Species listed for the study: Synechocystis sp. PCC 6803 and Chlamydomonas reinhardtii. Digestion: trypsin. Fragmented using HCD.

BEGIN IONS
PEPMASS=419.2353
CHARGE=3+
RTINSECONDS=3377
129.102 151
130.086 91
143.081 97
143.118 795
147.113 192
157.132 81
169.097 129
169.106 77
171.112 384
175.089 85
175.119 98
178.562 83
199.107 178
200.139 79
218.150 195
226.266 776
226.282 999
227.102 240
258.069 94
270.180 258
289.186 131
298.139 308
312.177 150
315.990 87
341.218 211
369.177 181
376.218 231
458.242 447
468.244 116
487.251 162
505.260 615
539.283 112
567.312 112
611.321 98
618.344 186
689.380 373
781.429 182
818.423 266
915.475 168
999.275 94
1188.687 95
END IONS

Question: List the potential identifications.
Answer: AVVAPEAIESAAK
Chance of being right: 99%
Could also be: none in contention

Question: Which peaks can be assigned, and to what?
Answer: y1-H2O = 129.102, y1-NH3 = 130.086, internal AA = 143.081, a2 = 143.118, y1 = 147.113, internal AP = 169.097, b2 = 171.112, internal PE-CO = 199.107, y2-H2O = 200.139, y2 = 218.150, internal PE = 227.102, b3 = 270.180, y3 = 289.186, internal APE = 298.139, b4 = 341.218, internal APEA = 369.177, y4 = 376.218, y9²⁺ = 458.242, y5-H2O = 487.251, y5 = 505.260, b6 = 567.312, y6 = 618.344, y7 = 689.380, y8 = 818.423, y9 = 915.475